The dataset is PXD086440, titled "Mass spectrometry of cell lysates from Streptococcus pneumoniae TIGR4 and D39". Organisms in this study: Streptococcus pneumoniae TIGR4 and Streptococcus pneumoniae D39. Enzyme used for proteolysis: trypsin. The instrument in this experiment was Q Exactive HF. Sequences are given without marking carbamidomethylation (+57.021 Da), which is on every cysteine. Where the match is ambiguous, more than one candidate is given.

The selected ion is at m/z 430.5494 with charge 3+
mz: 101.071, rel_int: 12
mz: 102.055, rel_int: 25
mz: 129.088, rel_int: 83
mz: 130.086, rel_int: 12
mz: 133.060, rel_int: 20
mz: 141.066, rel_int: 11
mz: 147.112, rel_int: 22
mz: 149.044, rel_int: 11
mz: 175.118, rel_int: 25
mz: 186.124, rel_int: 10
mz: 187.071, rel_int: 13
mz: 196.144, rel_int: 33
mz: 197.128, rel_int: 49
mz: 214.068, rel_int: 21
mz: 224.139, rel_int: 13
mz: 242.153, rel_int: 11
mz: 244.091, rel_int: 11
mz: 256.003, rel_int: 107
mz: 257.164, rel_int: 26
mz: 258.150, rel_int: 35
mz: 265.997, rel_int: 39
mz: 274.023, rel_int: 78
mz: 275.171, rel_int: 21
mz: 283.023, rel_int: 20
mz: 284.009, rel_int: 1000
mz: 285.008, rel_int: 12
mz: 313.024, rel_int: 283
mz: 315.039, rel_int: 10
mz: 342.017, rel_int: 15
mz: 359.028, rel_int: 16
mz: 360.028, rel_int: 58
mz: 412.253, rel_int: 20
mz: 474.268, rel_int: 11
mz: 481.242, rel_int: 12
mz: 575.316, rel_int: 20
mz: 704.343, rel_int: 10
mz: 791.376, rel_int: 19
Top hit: QLAGESEGKDQK
Certainty: probable
Modifications: none
Chemical formula: C52H88N16O22
Mass error: +0.4 ppm
Share of listed intensity explained: 9%
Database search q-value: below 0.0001
Protein: Glucose-6-phosphate isomerase (pgi, Q04IA2)
Species: Streptococcus pneumoniae
Neutral mass: 1288.626 Da
Fragment matches:
| m/z | ion |
|---|---|
| 101.07 | a(1) |
| 102.06 | imm(E) |
| 130.09 | y(1)-NH3 |
| 147.11 | y(1) |
| 224.14 | b(2)-H2O |
| 242.15 | b(2) |
| 258.15 | y(2)-NH3 |
| 275.17 | y(2) |
| 481.24 | b(5)-H2O |
| 575.32 | y(5) |
| 791.38 | y(7) |